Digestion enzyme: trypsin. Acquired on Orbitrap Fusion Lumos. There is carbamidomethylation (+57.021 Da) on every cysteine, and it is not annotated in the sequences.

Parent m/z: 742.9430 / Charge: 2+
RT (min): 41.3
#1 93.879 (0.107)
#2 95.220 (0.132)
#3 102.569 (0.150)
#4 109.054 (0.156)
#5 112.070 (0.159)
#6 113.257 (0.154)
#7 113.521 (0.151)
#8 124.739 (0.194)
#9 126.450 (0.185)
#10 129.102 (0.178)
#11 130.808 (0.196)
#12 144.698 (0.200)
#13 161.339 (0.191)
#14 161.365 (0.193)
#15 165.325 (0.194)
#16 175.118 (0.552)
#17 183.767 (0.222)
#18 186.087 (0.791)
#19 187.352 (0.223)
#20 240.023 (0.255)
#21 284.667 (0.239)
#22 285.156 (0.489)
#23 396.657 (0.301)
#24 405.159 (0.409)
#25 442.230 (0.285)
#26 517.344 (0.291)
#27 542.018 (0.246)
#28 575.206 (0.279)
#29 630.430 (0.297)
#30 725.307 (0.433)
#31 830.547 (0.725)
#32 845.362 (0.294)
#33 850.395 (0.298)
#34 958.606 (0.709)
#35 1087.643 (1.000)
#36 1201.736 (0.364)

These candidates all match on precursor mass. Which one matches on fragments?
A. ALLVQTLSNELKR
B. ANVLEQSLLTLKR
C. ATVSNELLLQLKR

ANVLEQSLLTLKR, labeled B. b and y ions matched to peaks: 1 for A, 8 for B and 1 for C.

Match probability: 99%
Annotation: y1 175.118 | b2 186.087 | b3 285.156 | y4 517.344 | y5 630.430 | y7 830.547 | y8 958.606 | y9 1087.643